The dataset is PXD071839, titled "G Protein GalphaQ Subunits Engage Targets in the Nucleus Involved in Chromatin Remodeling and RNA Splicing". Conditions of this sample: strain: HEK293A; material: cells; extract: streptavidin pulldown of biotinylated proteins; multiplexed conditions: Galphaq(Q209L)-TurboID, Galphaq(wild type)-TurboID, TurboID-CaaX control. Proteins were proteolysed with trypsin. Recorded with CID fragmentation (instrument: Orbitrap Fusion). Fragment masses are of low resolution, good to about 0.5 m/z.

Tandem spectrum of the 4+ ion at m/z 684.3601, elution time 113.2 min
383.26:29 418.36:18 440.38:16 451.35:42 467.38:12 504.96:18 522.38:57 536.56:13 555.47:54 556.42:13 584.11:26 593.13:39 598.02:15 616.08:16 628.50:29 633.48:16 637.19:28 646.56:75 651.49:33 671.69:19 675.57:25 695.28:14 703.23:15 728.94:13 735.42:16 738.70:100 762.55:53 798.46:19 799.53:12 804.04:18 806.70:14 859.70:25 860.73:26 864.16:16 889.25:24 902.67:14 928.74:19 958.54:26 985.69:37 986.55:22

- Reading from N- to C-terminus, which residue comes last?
  Lysine (K)

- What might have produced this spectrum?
  (+304.21)-IPLHNEDAFQHGIC(+57.02)FEAK(+304.21) (almost certain)

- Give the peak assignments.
  383.26 = b4++ | 418.36 = b1 | 440.38 = b5++ | 451.35 = y1 | 504.96 = b6++ | 522.38 = y2 | 536.56 = y6++ or b11+++ | 555.47 = b12+++ | 593.13 = b13+++ | 598.02 = b8++ | 628.50 = b3 | 633.48 = y8++ or y3-H2O | 646.56 = b14+++ | 651.49 = y3 | 671.69 = b9++ | 735.42 = b10++ | 738.70 = b16+++ | 798.46 = y4 | 799.53 = y4 iso1 | 804.04 = b11++ | 806.70 = y11++ | 864.16 = y12++ | 889.25 = b13++ | 928.74 = y13++ | 958.54 = y5 | 985.69 = y14++

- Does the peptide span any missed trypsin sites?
  No.

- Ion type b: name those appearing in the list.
  b1, b3, b4, b5, b6, b8, b9, b10, b11, b12, b13, b14 and b16.

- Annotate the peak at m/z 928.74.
  What appears at m/z 928.74 is y13++, namely the last 13 residues (EDAFQHGICFEAK), charge 2+.

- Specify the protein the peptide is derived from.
  Carboxyl-terminal PDZ ligand of neuronal nitric oxide synthase protein (NOS1AP, O75052), residues 18 to 35.